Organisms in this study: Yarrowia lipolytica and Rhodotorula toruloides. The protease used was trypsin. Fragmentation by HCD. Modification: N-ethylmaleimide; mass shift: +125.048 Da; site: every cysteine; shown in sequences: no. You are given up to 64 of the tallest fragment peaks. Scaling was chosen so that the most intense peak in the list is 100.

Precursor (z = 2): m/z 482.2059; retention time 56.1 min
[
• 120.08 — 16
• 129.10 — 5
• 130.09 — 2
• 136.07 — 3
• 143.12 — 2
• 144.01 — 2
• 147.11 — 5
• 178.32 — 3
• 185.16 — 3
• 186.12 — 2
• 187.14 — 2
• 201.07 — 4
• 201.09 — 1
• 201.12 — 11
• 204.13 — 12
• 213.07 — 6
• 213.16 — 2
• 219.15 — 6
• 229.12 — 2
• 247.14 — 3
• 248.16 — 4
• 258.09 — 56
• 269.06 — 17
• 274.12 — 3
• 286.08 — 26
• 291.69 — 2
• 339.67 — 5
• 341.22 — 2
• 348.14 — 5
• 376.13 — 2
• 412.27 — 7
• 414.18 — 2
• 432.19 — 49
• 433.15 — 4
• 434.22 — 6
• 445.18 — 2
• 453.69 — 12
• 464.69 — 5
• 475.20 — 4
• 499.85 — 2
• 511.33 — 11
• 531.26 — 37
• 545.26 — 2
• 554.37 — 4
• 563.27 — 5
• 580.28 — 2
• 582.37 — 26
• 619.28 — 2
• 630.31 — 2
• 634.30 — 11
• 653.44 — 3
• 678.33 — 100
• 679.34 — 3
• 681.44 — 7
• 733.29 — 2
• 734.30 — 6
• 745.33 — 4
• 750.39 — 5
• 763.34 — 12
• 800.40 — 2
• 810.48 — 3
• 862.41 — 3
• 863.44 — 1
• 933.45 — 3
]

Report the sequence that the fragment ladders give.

The neutral mass calculated from the precursor m/z 482.2059 and charge 2+ is 962.397 Da.

The y ions, taken from the C-terminus, build up from water plus a proton (19.018):
y1 147.11: +128.09 = K
y2 204.13: +57.02 = G
y3 432.19: +228.06 = C(+125.05)
y4 531.26: +99.07 = V
y5 678.33: +147.07 = F
Difference between MH+ and the last y ion: 285.07 = possibly C(+125.05) + G

b ions, from the N-terminus, starting at a proton (1.007):
b2 286.08: +285.07 = possibly C(+125.05) + G
b3 433.15: +147.07 = F

Partial sequence: <285.07>FVCGK.

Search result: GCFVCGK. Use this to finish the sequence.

The gap of 285.07 is GC[Nethylmaleimide], calculated 285.078.
Calculated mass 962.399 Da; observed 962.397 Da.

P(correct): 99%
Assigned peaks: y1 147.11, y2 204.13, y3 432.19, y4 531.26, y5 678.33, y5++ 339.67, y6++ 453.69, b2 286.08, b3 433.15, y1-H2O 129.10, y1-NH3 130.09, y2-H2O 186.12, y3-H2O 414.18, y6-NH3++ 445.18, a2 258.09, int FV-CO 219.15, int FV 247.14, int CF-CO 348.14, int CF 376.13, int CFV 475.20, immonium F 120.08